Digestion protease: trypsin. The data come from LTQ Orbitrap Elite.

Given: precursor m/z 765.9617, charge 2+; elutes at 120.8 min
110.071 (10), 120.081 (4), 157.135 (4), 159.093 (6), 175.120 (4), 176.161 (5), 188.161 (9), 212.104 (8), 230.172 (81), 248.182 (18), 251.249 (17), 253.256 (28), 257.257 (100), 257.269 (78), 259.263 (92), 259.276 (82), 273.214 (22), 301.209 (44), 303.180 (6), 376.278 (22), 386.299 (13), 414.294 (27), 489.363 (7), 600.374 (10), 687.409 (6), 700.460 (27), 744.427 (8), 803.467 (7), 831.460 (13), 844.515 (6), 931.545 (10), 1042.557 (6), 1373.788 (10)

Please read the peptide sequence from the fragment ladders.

The precursor has m/z 765.9617 and charge 2+, which gives a neutral mass of 1529.909 Da.

Stepping through the y ions from the C-terminus, beginning from water plus a proton (19.018):
y1 376.278: +357.260 = K(+229.16)
y2 489.363: +113.085 = L/I
y4 700.460: +211.097 = possibly N + P (order not shown)
y6 844.515: +144.055 = possibly G + S (order not shown)
y7 931.545: +87.030 = S
From the last y ion to the intact peptide (MH+): 599.37 = a gap that this step does not resolve

b-ion series, N-terminus onward, starting at 1.007 (a proton):
b1 301.209: +300.202 = A with the terminal +229.16
b2 414.294: +113.085 = L/I
b3 600.374: +186.080 = W
b4 687.409: +87.035 = S
b5 744.427: +57.018 = G
b6 831.460: +87.033 = S
b8 1042.557: +211.097 = possibly N + P (order not shown)
MH+ - H2O - last b ion: 470.35 = possibly K(+229.16) + L/I (order not shown)

These steps get as far as (tmt)-ALWSGS[211.097 Da]LK(tmt), leaving the gaps open. L = Leu or Ile.

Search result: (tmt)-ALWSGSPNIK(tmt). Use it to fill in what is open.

211.097: PN, 211.096 by calculation
Its calculated mass is 1529.897 Da, and the precursor gives 1529.909.

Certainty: 0.99
Peak assignments:
376.278 y1
489.363 y2
700.460 y4
844.515 y6
931.545 y7
301.209 b1
414.294 b2
600.374 b3
687.409 b4
744.427 b5
831.460 b6
1042.557 b8
273.214 a1
386.299 a2
803.467 a6
159.093 W immonium
230.172 intact tag